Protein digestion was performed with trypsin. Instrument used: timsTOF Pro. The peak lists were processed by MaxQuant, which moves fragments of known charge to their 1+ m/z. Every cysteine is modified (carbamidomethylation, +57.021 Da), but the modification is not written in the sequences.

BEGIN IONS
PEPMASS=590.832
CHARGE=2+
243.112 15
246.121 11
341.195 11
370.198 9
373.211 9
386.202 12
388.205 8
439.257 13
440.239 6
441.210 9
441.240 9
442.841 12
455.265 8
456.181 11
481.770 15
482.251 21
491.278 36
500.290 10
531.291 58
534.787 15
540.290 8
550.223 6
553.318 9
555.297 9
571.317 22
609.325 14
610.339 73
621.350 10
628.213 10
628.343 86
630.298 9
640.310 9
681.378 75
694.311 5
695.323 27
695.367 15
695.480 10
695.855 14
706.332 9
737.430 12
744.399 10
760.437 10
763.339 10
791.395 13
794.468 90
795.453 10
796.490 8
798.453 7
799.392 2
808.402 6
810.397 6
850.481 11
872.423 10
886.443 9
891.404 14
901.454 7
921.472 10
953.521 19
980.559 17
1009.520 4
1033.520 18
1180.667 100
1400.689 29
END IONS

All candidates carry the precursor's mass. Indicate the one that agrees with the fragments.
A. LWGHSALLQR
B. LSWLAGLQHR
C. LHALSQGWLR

B, sequence LSWLAGLQHR. A count of matched b and y ions gives 0 for A, 10 for B and 0 for C.

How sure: near certain, 99%
Ion assignments: y6^2 at 341.195; y3 at 440.239; b4 at 500.290; y4 at 553.318; b5 at 571.317; y5 at 610.339; b6 at 628.343; y6 at 681.378; y7 at 794.468; y8 at 980.559; parent at 1180.667